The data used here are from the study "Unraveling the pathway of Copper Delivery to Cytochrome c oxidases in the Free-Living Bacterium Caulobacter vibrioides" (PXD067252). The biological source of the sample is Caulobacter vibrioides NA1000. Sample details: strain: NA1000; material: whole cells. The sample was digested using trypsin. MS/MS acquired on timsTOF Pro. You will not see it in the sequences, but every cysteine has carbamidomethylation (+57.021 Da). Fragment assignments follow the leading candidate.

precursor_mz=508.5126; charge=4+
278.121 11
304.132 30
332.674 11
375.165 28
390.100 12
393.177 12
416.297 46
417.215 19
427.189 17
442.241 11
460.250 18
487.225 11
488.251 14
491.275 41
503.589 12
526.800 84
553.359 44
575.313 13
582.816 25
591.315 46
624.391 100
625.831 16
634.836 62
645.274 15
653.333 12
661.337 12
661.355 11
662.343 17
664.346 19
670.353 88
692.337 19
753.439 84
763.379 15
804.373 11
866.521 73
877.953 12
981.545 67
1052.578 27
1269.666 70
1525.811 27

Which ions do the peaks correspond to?
416.297: y3+, 553.359: y4+, 624.391: y5+, 753.439: y6+, 866.521: y7+, 981.545: y8+, 491.275: y8++, 1052.578: y9+, 526.800: y9++, 591.315: y10++, 634.836: y11++, 670.353: y12++, 877.953: y16++, 692.337: b6+, 763.379: b7+, 625.831: y11-H2O++, 661.355: y12-H2O++, 417.215: b4-H2O+, 488.251: b5-H2O+, 664.346: a6+, 393.177: YGTA internal

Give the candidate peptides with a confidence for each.
IYGTAWASEADLEAHLKR
Posterior probability: 99%

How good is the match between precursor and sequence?
theoretical_mz=508.5128; error=-0.4 ppm.

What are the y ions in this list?
y3, y4, y5, y6, y7, y8, y9, y10, y11, y12 and y16.

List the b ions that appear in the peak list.
b6 and b7.

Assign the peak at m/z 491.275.
m/z 491.275 corresponds to y8++, i.e. the last 8 residues (DLEAHLKR), charge 2+.